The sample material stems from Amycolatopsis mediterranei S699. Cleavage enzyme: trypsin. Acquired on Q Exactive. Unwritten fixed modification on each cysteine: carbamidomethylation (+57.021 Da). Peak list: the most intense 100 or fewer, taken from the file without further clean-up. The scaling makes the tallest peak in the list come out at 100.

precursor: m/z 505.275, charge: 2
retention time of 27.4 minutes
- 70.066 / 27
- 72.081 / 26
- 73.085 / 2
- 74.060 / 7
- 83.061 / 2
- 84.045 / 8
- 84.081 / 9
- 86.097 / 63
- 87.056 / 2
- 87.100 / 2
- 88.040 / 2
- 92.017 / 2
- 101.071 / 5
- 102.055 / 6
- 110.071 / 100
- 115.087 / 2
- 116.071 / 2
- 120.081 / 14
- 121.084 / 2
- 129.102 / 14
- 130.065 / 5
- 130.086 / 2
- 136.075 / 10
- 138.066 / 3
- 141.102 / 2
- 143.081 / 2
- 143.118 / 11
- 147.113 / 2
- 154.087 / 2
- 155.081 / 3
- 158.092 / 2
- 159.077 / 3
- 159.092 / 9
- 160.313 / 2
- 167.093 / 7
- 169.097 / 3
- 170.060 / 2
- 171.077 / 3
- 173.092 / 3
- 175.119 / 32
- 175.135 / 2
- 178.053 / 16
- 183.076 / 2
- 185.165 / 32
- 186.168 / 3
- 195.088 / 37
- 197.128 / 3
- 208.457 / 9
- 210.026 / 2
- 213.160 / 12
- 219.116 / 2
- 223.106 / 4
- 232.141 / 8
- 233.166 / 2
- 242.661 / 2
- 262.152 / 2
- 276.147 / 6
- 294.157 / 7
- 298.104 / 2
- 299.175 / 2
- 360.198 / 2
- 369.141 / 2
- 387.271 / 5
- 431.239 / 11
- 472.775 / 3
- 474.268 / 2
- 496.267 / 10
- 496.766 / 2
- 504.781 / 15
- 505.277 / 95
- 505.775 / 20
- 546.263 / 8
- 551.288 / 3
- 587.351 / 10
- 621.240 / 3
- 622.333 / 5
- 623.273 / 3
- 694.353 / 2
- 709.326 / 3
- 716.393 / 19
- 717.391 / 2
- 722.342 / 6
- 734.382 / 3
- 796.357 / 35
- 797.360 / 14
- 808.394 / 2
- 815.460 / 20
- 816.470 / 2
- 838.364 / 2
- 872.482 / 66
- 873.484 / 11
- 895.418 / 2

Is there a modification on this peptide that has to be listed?
No, nothing to report.

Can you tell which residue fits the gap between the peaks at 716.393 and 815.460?
Spacing 99.067 -> valine (V), residue mass 99.068.

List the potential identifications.
* HGVEAEVIR: 0.99

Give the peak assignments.
y1 = 175.119, y3 = 387.271, y5 = 587.351, y6 = 716.393, y7 = 815.460, y8 = 872.482, b2 = 195.088, b3 = 294.157, b6 = 623.273, b7 = 722.342, y1-NH3 = 158.092, b3-H2O = 276.147, a2 = 167.093, a7 = 694.353, p-H2O^2+ = 496.267, p^2+ = 505.277, imm(V) = 72.081, imm(E-H2O) = 84.045, imm(L/I) = 86.097, imm(E) = 102.055, imm(H) = 110.071, imm(V) iso1 = 73.085, imm(L/I) iso1 = 87.100, p-H2O^2+ iso1 = 496.766, p^2+ iso1 = 505.775, y6 iso1 = 717.391, y7 iso1 = 816.470, y8 iso1 = 873.484
Probably mixed in: IVSYDAAGGR, charge 2, m/z 504.76; its peaks: b2 = 213.160, y2 = 232.141, y4 = 360.198, y5 = 431.239, y6 = 546.263, y7 = 709.326, y8 = 796.357